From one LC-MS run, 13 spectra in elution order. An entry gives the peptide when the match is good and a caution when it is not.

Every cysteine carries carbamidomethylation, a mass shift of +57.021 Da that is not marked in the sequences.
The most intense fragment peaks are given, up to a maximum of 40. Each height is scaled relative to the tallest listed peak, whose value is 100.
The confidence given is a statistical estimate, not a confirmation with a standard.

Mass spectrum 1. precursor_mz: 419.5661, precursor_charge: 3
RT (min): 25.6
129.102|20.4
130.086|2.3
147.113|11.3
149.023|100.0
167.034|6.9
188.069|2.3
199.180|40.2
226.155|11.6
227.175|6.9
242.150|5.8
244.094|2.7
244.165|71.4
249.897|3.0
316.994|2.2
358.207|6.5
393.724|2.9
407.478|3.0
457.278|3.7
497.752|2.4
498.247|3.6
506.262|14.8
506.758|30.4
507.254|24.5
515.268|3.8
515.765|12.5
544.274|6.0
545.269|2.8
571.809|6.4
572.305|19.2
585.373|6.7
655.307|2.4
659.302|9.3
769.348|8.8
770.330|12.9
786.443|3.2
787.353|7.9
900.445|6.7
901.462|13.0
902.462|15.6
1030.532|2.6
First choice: IIQ(+0.98)DSNKVNPK 0.90; IIQDSN(+0.98)KVNPK 0.10
The doubt is over which residue is modified.
Precursor error: -0.6 ppm
Intensity explained: 56%
Fragment ions (first sequence):
| m/z | ion |
|---|---|
| 147.113 | y1 |
| 244.165 | y2 |
| 358.207 | y3 |
| 457.278 | y4 |
| 585.373 | y5 |
| 786.443 | y7 |
| 393.724 | y7++ |
| 901.462 | y8 |
| 1030.532 | y9 |
| 515.765 | y9++ |
| 572.305 | y10++ |
| 227.175 | b2 |
| 129.102 | y1-H2O |
| 130.086 | y1-NH3 |
| 226.155 | y2-H2O |
| 506.758 | y9-H2O++ |
| 507.254 | y9-NH3++ |
| 199.180 | a2 |

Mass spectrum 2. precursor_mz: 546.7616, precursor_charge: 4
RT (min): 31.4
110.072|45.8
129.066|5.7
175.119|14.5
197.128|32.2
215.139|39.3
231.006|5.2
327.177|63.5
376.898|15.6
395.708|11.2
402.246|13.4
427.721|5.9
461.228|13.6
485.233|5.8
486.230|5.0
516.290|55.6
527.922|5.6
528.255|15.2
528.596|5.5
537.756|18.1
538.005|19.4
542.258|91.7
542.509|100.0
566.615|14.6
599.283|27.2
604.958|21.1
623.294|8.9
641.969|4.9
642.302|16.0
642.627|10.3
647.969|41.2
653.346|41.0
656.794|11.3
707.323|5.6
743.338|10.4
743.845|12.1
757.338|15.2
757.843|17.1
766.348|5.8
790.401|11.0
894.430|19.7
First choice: EIEDRKTDFEMHHNINR 0.99
Precursor error: -0.2 ppm
Intensity explained: 78%
Fragment ions:
| m/z | ion |
|---|---|
| 175.119 | y1 |
| 402.246 | y3 |
| 516.290 | y4 |
| 653.346 | y5 |
| 327.177 | y5++ |
| 790.401 | y6 |
| 395.708 | y6++ |
| 461.228 | y7++ |
| 599.283 | y9++ |
| 656.794 | y10++ |
| 707.323 | y11++ |
| 566.615 | y13+++ |
| 604.958 | y14+++ |
| 647.969 | y15+++ |
| 486.230 | y15++++ |
| 766.348 | b12++ |
| 427.721 | b7-H2O++ |
| 485.233 | b8-H2O++ |
| 623.294 | b10-H2O++ |
| 757.338 | b12-H2O++ |
| 757.843 | b12-NH3++ |
| 215.139 | a2 |
| 542.258 | parent-H2O++++ |
| 542.509 | parent-NH3++++ |
| 110.072 | imm(H) |

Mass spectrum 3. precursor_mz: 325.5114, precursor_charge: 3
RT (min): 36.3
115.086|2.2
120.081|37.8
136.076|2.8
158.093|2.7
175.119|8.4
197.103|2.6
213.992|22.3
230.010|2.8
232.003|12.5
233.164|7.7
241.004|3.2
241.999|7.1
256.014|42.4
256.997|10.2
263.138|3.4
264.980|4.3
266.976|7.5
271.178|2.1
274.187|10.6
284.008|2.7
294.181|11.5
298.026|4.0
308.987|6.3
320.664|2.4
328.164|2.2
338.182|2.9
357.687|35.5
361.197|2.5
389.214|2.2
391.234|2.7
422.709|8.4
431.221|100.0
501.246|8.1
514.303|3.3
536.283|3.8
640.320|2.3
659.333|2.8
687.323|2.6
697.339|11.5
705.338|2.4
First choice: LFGRYYR 0.99
Precursor error: -1.0 ppm
Intensity explained: 56%
Fragment ions:
| m/z | ion |
|---|---|
| 175.119 | y1 |
| 338.182 | y2 |
| 501.246 | y3 |
| 357.687 | y5++ |
| 431.221 | y6++ |
| 158.093 | y1-NH3 |
| 640.320 | y4-NH3 |
| 320.664 | y4-NH3++ |
| 697.339 | y5-NH3 |
| 422.709 | y6-NH3++ |
| 233.164 | a2 |
| 361.197 | int. FGR |
| 120.081 | imm(F) |
| 136.076 | imm(Y) |

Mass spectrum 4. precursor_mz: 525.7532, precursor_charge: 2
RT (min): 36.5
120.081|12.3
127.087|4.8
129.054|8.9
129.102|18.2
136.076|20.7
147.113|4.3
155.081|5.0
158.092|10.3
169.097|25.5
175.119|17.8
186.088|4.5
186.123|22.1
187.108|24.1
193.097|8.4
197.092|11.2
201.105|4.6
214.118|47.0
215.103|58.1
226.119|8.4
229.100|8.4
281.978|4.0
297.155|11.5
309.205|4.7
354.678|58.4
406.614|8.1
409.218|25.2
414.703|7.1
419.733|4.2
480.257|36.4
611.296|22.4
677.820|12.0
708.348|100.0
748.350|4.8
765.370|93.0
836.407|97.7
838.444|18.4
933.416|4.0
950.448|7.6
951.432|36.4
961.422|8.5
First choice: VN(+0.98)AGPMAYAR 0.98
Precursor error: -4.3 ppm
Intensity explained: 73%
Fragment ions:
| m/z | ion |
|---|---|
| 175.119 | y1 |
| 409.218 | y3 |
| 480.257 | y4 |
| 611.296 | y5 |
| 708.348 | y6 |
| 354.678 | y6++ |
| 765.370 | y7 |
| 836.407 | y8 |
| 951.432 | y9 |
| 215.103 | b2 |
| 158.092 | y1-NH3 |
| 748.350 | y7-NH3 |
| 197.092 | b2-H2O |
| 187.108 | a2 |
| 127.087 | int. GP-CO |
| 155.081 | int. GP |
| 201.105 | int. PM-CO |
| 226.119 | int. AGP |
| 229.100 | int. PM |
| 136.076 | imm(Y) |

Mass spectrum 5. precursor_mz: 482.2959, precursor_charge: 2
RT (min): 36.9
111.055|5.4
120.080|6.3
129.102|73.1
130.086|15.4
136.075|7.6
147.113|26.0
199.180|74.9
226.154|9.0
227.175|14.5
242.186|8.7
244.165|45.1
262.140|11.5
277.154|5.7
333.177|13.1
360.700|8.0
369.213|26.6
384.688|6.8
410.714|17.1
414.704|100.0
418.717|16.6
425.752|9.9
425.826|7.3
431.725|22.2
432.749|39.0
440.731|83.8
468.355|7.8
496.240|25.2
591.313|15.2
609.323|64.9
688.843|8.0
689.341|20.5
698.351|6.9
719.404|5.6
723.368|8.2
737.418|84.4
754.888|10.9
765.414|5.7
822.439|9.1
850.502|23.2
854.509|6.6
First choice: LLKLYADK 0.99
Precursor error: -2.9 ppm
Intensity explained: 55%
Fragment ions:
| m/z | ion |
|---|---|
| 147.113 | y1 |
| 262.140 | y2 |
| 333.177 | y3 |
| 496.240 | y4 |
| 609.323 | y5 |
| 737.418 | y6 |
| 369.213 | y6++ |
| 850.502 | y7 |
| 425.752 | y7++ |
| 227.175 | b2 |
| 468.355 | b4 |
| 129.102 | y1-H2O |
| 130.086 | y1-NH3 |
| 591.313 | y5-H2O |
| 719.404 | y6-H2O |
| 360.700 | y6-NH3++ |
| 199.180 | a2 |
| 242.186 | int. LK |
| 277.154 | int. LY |
| 136.075 | imm(Y) |

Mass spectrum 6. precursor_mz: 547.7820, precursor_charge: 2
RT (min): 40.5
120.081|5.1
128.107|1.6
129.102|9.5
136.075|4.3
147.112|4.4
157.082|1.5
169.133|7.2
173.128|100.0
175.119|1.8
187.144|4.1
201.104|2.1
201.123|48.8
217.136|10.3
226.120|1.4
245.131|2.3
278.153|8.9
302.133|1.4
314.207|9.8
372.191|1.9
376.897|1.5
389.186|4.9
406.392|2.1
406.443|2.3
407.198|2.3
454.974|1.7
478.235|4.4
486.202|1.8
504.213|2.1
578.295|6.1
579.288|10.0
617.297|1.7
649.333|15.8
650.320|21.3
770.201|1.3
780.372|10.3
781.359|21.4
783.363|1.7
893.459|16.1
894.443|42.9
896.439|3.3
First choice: TVLMATAQ(+0.98)MK 0.99
Precursor error: -1.6 ppm
Intensity explained: 75%
Fragment ions:
| m/z | ion |
|---|---|
| 147.112 | y1 |
| 278.153 | y2 |
| 407.198 | y3 |
| 478.235 | y4 |
| 579.288 | y5 |
| 650.320 | y6 |
| 781.359 | y7 |
| 894.443 | y8 |
| 201.123 | b2 |
| 314.207 | b3 |
| 129.102 | y1-H2O |
| 389.186 | y3-H2O |
| 173.128 | a2 |
| 217.136 | int. LM-CO |
| 245.131 | int. LM |
| 302.133 | int. TAQ(+0.98) |

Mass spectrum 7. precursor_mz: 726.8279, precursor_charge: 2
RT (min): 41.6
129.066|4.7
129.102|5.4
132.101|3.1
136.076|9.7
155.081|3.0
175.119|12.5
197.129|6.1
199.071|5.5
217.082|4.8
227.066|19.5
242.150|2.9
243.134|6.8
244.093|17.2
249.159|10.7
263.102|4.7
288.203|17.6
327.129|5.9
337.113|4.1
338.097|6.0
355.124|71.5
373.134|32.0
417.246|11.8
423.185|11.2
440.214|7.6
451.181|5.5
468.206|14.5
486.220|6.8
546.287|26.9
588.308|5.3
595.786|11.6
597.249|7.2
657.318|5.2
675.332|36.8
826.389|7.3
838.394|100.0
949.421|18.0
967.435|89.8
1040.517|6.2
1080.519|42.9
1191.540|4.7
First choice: EDQLEYQ(+0.98)EELR 0.99
Precursor error: -0.3 ppm
Intensity explained: 84%
Fragment ions:
| m/z | ion |
|---|---|
| 175.119 | y1 |
| 288.203 | y2 |
| 417.246 | y3 |
| 546.287 | y4 |
| 675.332 | y5 |
| 838.394 | y6 |
| 967.435 | y7 |
| 1080.519 | y8 |
| 373.134 | b3 |
| 486.220 | b4 |
| 657.318 | y5-H2O |
| 949.421 | y7-H2O |
| 595.786 | y9-H2O++ |
| 227.066 | b2-H2O |
| 355.124 | b3-H2O |
| 468.206 | b4-H2O |
| 597.249 | b5-H2O |
| 217.082 | a2 |
| 242.150 | int. QL |
| 243.134 | int. LE |
| 244.093 | int. DQ |
| 136.076 | imm(Y) |

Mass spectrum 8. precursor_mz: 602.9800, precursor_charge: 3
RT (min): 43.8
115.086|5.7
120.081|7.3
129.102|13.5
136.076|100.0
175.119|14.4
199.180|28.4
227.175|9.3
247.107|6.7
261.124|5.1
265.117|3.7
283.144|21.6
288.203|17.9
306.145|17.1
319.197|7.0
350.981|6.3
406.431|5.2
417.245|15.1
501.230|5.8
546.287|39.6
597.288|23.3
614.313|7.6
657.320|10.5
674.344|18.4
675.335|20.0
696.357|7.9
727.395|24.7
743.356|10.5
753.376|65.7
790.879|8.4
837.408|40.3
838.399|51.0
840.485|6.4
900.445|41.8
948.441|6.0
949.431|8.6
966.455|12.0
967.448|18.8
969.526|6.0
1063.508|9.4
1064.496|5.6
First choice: LIKEDQLEYQEELR via the M+1 peak 0.90
Intensity explained: 50%
Fragment ions:
| m/z | ion |
|---|---|
| 175.119 | y1 |
| 288.203 | y2 |
| 417.245 | y3 |
| 546.287 | y4 |
| 674.344 | y5 |
| 837.408 | y6 |
| 966.455 | y7 |
| 227.175 | b2 |
| 727.395 | b6 |
| 840.485 | b7 |
| 969.526 | b8 |
| 657.320 | y5-NH3 |
| 948.441 | y7-H2O |
| 949.431 | y7-NH3 |
| 199.180 | a2 |
| 501.230 | int. KEDQ |
| 136.076 | imm(Y) |

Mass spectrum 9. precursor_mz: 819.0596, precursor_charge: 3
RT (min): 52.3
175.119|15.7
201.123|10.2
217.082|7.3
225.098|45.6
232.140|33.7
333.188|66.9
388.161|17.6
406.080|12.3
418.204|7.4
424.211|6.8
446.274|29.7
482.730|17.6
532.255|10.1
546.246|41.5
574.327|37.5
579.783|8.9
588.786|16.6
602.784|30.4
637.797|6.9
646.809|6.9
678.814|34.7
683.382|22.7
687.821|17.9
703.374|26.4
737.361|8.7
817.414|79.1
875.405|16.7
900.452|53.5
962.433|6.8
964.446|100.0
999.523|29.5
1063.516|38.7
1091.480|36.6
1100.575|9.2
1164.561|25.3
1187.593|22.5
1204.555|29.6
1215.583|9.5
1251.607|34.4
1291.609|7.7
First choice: SHYKDMLSELSTVM(+15.99)NEQITGR 0.99
Precursor error: +2.1 ppm
Intensity explained: 87%
Fragment ions:
| m/z | ion |
|---|---|
| 175.119 | y1 |
| 232.140 | y2 |
| 333.188 | y3 |
| 446.274 | y4 |
| 574.327 | y5 |
| 703.374 | y6 |
| 817.414 | y7 |
| 964.446 | y8 |
| 482.730 | y8++ |
| 1063.516 | y9 |
| 532.255 | y9++ |
| 1164.561 | y10 |
| 1251.607 | y11 |
| 225.098 | b2 |
| 388.161 | b3 |
| 875.405 | b7 |
| 962.433 | b8 |
| 1091.480 | b9 |
| 546.246 | b9++ |
| 1204.555 | b10 |
| 602.784 | b10++ |
| 1291.609 | b11 |
| 900.452 | y8-CH4SO |
| 999.523 | y9-CH4SO |
| 1187.593 | y11-CH4SO |
| 637.797 | b11-NH3++ |
| 687.821 | b12-H2O++ |
| 737.361 | b13-H2O++ |
| 201.123 | int. LS |
| 217.082 | int. SE |

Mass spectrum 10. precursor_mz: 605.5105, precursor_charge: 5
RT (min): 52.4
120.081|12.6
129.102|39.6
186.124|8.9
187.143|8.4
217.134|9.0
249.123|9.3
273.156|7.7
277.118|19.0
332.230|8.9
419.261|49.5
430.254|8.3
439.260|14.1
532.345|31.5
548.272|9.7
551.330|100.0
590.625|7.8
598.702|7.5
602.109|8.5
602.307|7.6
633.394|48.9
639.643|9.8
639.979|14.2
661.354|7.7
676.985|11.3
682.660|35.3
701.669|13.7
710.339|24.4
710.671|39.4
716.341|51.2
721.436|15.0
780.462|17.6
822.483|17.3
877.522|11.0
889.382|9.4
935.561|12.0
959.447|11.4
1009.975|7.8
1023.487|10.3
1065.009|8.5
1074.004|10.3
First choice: KTDFEMHHNINRFVFETPFTLSGKK 0.90
Precursor error: +1.2 ppm
Intensity explained: 61%
Fragment ions:
| m/z | ion |
|---|---|
| 332.230 | y3 |
| 419.261 | y4 |
| 532.345 | y5 |
| 633.394 | y6 |
| 780.462 | y7 |
| 877.522 | y8 |
| 439.260 | y8++ |
| 889.382 | b7 |
| 590.625 | b14+++ |
| 639.643 | b15+++ |
| 1023.487 | b16++ |
| 682.660 | b16+++ |
| 1074.004 | b17++ |
| 716.341 | b17+++ |
| 129.102 | y1-H2O |
| 430.254 | y8-H2O++ |
| 1065.009 | b17-H2O++ |
| 602.109 | parent-NH3^5 |
| 186.124 | int. GK |
| 249.123 | int. FT |
| 273.156 | int. SGK |
| 277.118 | int. FE |
| 120.081 | imm(F) |
| 602.307 | parent-NH3^5 isotope |
| 639.979 | b15+++ isotope |

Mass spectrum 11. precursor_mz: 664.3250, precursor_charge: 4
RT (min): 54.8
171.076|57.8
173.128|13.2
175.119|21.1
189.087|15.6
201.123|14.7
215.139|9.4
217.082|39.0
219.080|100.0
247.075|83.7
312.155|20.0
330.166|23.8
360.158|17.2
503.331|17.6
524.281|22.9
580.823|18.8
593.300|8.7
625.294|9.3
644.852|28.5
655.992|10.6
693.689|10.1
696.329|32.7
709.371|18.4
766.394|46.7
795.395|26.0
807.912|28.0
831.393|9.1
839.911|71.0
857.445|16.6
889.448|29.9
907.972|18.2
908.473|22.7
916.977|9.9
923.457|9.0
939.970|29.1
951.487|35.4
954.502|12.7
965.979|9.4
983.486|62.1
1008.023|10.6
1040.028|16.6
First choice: DMLSELSTVM(+15.99)NEQITGRDDLSKR 0.99
Precursor error: +0.8 ppm
Intensity explained: 90%
Fragment ions:
| m/z | ion |
|---|---|
| 175.119 | y1 |
| 503.331 | y4 |
| 524.281 | y9++ |
| 580.823 | y10++ |
| 644.852 | y11++ |
| 709.371 | y12++ |
| 766.394 | y13++ |
| 839.911 | y14++ |
| 889.448 | y15++ |
| 593.300 | y15+++ |
| 939.970 | y16++ |
| 983.486 | y17++ |
| 655.992 | y17+++ |
| 1040.028 | y18++ |
| 693.689 | y18+++ |
| 247.075 | b2 |
| 360.158 | b3 |
| 807.912 | y14-CH4SO++ |
| 831.393 | y14-NH3++ |
| 857.445 | y15-CH4SO++ |
| 907.972 | y16-CH4SO++ |
| 951.487 | y17-CH4SO++ |
| 1008.023 | y18-CH4SO++ |
| 219.080 | a2 |
| 171.076 | int. ST-H2O |
| 173.128 | int. LS-CO |
| 189.087 | int. ST |
| 201.123 | int. LS |
| 215.139 | int. IT |
| 217.082 | int. SE |
| 312.155 | int. LSE-H2O |
| 330.166 | int. LSE |
| 908.473 | y16-CH4SO++ isotope |

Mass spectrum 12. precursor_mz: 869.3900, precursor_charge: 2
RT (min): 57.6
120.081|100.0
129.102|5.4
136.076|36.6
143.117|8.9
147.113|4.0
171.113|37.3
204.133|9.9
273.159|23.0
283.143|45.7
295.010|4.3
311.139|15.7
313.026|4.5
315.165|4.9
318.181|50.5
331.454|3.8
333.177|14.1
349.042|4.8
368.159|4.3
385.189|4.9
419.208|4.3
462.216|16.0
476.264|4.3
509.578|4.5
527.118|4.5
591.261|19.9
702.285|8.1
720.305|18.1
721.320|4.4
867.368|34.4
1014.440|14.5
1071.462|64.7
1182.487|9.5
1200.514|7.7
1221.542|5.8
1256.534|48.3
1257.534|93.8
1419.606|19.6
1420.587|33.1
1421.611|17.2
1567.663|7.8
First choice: VAFYGQ(+0.98)GFFEEEEGK 0.75; VAFYGQGFFEEEEGK via the M+1 peak 0.15
The extra dalton could be deamidation or an isotope peak.
Fragment ions (first sequence):
| m/z | ion |
|---|---|
| 147.113 | y1 |
| 204.133 | y2 |
| 333.177 | y3 |
| 462.216 | y4 |
| 591.261 | y5 |
| 720.305 | y6 |
| 867.368 | y7 |
| 1014.440 | y8 |
| 1071.462 | y9 |
| 1200.514 | y10 |
| 1257.534 | y11 |
| 1420.587 | y12 |
| 1567.663 | y13 |
| 171.113 | b2 |
| 318.181 | b3 |
| 129.102 | y1-H2O |
| 315.165 | y3-H2O |
| 702.285 | y6-H2O |
| 1182.487 | y10-H2O |
| 143.117 | a2 |
| 283.143 | int. FY-CO |
| 311.139 | int. FY |
| 368.159 | int. FYG |
| 120.081 | imm(F) |
| 136.076 | imm(Y) |

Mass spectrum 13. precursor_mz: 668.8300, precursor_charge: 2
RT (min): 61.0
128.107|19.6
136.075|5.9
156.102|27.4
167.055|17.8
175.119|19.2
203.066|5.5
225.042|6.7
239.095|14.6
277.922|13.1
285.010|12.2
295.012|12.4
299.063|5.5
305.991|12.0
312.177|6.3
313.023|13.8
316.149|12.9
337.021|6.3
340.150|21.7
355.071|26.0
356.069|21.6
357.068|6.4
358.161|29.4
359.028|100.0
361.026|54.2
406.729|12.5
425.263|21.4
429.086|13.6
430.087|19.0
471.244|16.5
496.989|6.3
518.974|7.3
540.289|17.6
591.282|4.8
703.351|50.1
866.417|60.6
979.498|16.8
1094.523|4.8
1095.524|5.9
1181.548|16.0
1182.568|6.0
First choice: (+42.01)-LSDLYYDIHR 0.99
Precursor error: -0.4 ppm
Intensity explained: 48%
Fragment ions:
| m/z | ion |
|---|---|
| 175.119 | y1 |
| 312.177 | y2 |
| 425.263 | y3 |
| 540.289 | y4 |
| 703.351 | y5 |
| 866.417 | y6 |
| 979.498 | y7 |
| 1094.523 | y8 |
| 1181.548 | y9 |
| 591.282 | y9++ |
| 156.102 | b1 |
| 358.161 | b3 |
| 471.244 | b4 |
| 340.150 | b3-H2O |
| 128.107 | a1 |
| 203.066 | int. SD |
| 316.149 | int. SDL |
| 136.075 | imm(Y) |
| 1095.524 | y8 isotope |

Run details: Sample organism: Homo sapiens. The proteins were cleaved with trypsin. Ion dissociation was performed by HCD.